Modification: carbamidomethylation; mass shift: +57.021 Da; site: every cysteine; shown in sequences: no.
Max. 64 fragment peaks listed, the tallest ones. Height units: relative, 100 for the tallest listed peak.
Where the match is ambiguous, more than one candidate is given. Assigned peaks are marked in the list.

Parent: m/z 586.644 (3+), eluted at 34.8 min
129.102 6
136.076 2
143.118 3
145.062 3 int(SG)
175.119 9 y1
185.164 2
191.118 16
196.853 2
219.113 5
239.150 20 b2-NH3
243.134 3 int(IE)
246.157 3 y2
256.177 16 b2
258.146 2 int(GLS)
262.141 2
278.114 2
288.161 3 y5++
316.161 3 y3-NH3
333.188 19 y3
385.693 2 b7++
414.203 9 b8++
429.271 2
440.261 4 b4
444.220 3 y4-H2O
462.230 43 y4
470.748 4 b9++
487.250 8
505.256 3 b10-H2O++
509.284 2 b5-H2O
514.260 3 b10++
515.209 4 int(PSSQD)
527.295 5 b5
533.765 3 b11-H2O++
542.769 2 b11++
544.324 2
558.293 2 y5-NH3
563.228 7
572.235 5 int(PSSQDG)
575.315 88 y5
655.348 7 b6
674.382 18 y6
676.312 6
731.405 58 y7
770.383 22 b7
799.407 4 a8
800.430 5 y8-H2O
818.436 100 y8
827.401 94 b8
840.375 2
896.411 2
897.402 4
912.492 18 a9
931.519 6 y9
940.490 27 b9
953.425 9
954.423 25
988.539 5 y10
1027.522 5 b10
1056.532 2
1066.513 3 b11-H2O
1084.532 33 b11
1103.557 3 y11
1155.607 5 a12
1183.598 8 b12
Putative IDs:
1) VRPSSQDGLSGVIESAR - secure, 99%
Modifications: none | Formula: C72H124N24O27 | Bonds covered: 14 of 16 | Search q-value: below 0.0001 | Precursor neutral mass: 1756.910 Da | Residues whose order the peaks leave open: V1-R2, P3-S4

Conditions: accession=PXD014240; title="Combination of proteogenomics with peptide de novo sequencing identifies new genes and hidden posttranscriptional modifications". The specimen is from Sordaria macrospora. Sample conditions: strain: R19027 (wild type); genotype: wild type; genome: PRJNA391581; material: mycelium; time: 7 days; medium: BMM liquid medium; method: trypsin digestion, pH 8. enzyme=trypsin.